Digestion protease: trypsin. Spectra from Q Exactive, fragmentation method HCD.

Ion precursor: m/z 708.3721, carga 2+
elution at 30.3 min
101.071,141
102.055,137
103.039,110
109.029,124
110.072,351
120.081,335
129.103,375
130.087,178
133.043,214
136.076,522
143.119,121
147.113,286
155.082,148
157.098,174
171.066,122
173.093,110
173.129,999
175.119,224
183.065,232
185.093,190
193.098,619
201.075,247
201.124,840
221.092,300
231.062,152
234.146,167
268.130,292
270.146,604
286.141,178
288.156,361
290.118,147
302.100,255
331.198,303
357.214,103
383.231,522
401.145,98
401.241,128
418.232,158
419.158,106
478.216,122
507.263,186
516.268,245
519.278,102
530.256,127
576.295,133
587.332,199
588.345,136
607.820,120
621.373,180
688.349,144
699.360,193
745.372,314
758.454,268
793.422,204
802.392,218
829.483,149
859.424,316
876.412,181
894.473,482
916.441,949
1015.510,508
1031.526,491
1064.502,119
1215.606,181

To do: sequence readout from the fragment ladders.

The neutral mass of the precursor (m/z 708.3721, 2+) is 1414.730 Da.

With water plus a proton (19.018) as the starting point, the y ladder from the C-terminus reads:
y1 147.113: +128.095 = K
y2 234.146: +87.033 = S
y3 331.198: +97.052 = P
y4 418.232: +87.034 = S
y5 519.278: +101.046 = T
y6 576.295: +57.017 = G
y8 802.392: +226.097 = a gap that fits E + P (order open)
y9 859.424: +57.032 = G
y10 916.441: +57.017 = G
y11 1015.510: +99.069 = V
MH+ minus the last y ion: 400.23 = an open gap

b series, N-terminal residue first, counted from a proton (1.007):
b2 201.124: +200.117 = a gap that fits L/I + S, or T + V (order open)
b3 288.156: +87.032 = S
b4 401.241: +113.085 = L/I

Reading, N- to C-terminus: [200.117 Da]SLVGG[226.097 Da]GTSPSK (unresolved stretches are given as masses). Each L may be isoleucine.

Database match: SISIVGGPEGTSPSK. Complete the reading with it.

200.117 = SI (calculated 200.116)
226.097 = PE (calculated 226.095)
The peptide's calculated mass is 1414.730 Da.

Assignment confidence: 99%
Fragment ions:
173.129	a2
916.441	y10
201.124	b2
270.146	b3-H2O
383.231	b4-H2O
1015.510	y11
129.103	y1-H2O
288.156	b3
859.424	y9
331.198	y3
268.130	internal-TSP-H2O
147.113	y1
802.392	y8
185.093	internal-SP
130.087	y1-NH3
286.141	internal-TSP
157.098	internal-VG
234.146	y2
418.232	y4
155.082	internal-GP
102.055	imm E
576.295	y6
401.241	b4
357.214	internal-SIVG
519.278	y5
Probably mixed in: GYESTMGPIDESK (2+, m/z 707.31): b2 221.092, y4 478.216, y6 688.349, y7 745.372, y8 876.412, y10 1064.502